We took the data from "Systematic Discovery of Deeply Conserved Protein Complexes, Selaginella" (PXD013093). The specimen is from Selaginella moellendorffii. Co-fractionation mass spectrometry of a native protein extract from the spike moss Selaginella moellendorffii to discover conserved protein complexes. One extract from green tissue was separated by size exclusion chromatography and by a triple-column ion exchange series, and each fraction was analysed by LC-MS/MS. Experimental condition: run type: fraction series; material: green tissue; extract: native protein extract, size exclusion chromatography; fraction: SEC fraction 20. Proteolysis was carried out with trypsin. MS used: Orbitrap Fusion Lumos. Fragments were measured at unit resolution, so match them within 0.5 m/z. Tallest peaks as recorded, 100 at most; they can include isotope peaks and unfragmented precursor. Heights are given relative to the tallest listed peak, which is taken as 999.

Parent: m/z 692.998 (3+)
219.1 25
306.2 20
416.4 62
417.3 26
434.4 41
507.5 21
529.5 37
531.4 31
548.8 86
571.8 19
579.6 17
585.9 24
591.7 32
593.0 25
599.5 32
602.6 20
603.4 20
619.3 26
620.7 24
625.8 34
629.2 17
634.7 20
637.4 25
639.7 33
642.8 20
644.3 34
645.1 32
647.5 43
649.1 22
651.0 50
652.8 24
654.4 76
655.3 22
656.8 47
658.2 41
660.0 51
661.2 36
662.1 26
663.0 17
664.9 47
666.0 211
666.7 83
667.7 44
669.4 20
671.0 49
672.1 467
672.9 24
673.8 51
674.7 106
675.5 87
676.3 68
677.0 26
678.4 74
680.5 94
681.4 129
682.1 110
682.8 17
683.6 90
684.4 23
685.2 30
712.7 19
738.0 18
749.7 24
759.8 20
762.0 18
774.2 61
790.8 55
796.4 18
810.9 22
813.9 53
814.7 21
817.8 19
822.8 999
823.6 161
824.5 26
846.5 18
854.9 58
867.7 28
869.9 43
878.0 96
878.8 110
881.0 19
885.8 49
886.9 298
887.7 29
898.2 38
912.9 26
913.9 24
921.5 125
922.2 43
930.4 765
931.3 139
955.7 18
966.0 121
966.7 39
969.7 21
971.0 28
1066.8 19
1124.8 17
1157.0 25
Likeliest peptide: M[+15.9949]ASQPAM[+15.9949]NSNKPNNVSLNK (99%)
PTMs: oxidation on M1 and oxidation on M7 | Molecular formula: C83H141N27O31S2 | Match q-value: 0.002 | Protein's organism: Selaginella moellendorffii
Peak annotations: 219.1 [b2], 548.8 [y15^3], 664.9 [y12^2], 822.8 [y15^2], 886.9 [y16^2], 930.4 [y17^2], 966.0 [b18^2 or y18^2]